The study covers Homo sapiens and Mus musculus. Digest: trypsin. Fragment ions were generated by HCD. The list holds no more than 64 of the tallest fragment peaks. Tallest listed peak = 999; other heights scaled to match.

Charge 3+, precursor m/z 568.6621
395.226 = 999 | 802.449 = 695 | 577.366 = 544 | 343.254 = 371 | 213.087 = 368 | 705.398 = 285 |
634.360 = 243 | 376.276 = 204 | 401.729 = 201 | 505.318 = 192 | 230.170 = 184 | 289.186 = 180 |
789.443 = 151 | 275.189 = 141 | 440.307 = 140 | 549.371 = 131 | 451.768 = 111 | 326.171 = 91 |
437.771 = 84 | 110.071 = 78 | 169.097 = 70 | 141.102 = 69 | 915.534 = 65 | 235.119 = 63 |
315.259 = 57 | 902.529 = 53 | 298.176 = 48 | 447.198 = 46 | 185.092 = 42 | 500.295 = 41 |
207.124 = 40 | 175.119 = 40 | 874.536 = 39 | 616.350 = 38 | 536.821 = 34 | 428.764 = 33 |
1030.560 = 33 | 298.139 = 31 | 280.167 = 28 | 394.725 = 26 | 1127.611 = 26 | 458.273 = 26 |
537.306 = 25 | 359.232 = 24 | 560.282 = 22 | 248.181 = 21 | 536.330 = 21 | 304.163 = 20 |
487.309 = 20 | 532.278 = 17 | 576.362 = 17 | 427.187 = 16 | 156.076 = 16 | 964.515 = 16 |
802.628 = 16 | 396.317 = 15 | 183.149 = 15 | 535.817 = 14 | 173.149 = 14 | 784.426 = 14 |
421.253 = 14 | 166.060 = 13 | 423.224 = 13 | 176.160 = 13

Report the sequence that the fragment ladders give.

For precursor m/z 568.6621 and charge 3+: neutral mass 1702.964 Da.

y fragments, read from the C-terminus, starting with one water and one proton (19.018):
y1 376.276: +357.258 = K(+229.16)
y2 505.318: +129.042 = E
y3 634.360: +129.042 = E
y4 705.398: +71.038 = A
y5 802.449: +97.051 = P
y6 915.534: +113.085 = L/I
y7 1030.560: +115.026 = D
y8 1127.611: +97.051 = P
MH+ exceeds the last y ion by 576.36, corresponding to an unread stretch

Starting from a proton (1.007), the b series reads from the N-terminus:
b1 343.254: +342.247 = L/I with the terminal +229.16
b2 440.307: +97.053 = P
b3 577.366: +137.059 = H
b5 789.443: +212.077 = tentatively D + P, order unknown
b6 902.529: +113.086 = L/I

With a calculated mass of 1702.966 Da, [+229.1629]-LPHPDLPAEEK[+229.1629] is the matched peptide. Telling L from I takes more than these masses.

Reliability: very strong
Peak identities: 395.226 b5++, 802.449 y5, 577.366 b3, 343.254 b1, 213.087 internal-PD, 705.398 y4, 634.360 y3, 376.276 y1, 401.729 y5++, 505.318 y2, 230.170 cleaved tag, 289.186 b3++, 789.443 b5, 440.307 b2, 549.371 a3, 451.768 b6++, 326.171 internal-PDL, 110.071 imm H, 169.097 internal-PA, 141.102 internal-PA-CO, 915.534 y6, 235.119 internal-PH, 315.259 a1, 902.529 b6, 447.198 internal-PHPD, 185.092 internal-PD-CO, 500.295 b7++, 207.124 internal-PH-CO, 874.536 a6, 616.350 y3-H2O, 1030.560 y7, 298.139 internal-PAE, 1127.611 y8, 458.273 y6++, 560.282 internal-PHPDL, 487.309 y2-H2O, 535.817 b8++, 423.224 internal-PDLP